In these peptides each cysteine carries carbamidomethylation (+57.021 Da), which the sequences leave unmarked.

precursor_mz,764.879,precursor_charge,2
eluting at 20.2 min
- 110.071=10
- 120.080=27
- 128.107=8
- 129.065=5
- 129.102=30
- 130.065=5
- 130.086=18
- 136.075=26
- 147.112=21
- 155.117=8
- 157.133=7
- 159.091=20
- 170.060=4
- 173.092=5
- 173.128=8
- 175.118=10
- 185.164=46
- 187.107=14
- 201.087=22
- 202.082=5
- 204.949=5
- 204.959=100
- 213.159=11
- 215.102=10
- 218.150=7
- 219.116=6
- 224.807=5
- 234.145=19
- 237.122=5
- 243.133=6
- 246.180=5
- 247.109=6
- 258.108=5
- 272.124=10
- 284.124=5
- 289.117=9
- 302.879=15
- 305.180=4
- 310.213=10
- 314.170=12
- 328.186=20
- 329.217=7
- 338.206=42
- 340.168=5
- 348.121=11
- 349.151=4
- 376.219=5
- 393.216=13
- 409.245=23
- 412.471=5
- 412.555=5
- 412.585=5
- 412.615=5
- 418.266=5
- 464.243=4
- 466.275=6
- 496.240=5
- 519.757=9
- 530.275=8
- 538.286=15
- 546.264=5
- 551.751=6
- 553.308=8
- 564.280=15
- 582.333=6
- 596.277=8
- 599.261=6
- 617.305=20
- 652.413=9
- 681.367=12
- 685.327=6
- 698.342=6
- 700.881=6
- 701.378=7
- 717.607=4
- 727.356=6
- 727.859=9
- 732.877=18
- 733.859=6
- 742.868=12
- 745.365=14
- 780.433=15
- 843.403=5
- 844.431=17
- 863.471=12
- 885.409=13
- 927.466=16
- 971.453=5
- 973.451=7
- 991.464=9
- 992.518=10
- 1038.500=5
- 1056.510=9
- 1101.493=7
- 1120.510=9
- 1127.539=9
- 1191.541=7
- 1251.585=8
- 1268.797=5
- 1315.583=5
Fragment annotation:
110.071,imm. H
129.102,y1-H2O
130.086,y1-NH3
147.112,y1
246.180,y2
310.213,a3
314.170,int(LAE)
329.217,y3-CH4SO
338.206,b3
348.121,int(AEM(+15.99))
393.216,y3
409.245,b4
466.275,y4-CH4SO
496.240,y8++
530.275,y4
538.286,b5
551.751,y9-H2O++
553.308,y5-CH4SO
564.280,y10-CH4SO++
596.277,y10++
617.305,y5
681.367,y6-CH4SO
685.327,b6
727.356,y6-H2O
732.877,prec-CH4SO++
745.365,y6
780.433,y7-CH4SO
844.431,y7
927.466,y8-CH4SO
973.451,y8-H2O
991.464,y8
1056.510,y9-CH4SO
1120.510,y9
1191.541,y10
Top candidate: (-17.03)-QLLAEM(+15.99)VQSHM(+15.99)VK
Confidence in the match: 99%
Other possibilities: n/a
Molecular formula: C65H109N17O21S2
Theoretical neutral mass: 1527.7425 Da
Intensity explained: 39%
Backbone bonds with an ion: 10 of 12
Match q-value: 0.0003
From protein: von Willebrand factor A domain-containing protein 8 (Vwa8, Q8CC88)
Location: 428-440
Protein's organism: Mus musculus

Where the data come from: Sample: Mus musculus. Experimental condition: treatment: anti-MCCA antibody pull-down. Protease for the digest: trypsin. Fragmentation was carried out by HCD, with Q Exactive as the instrument.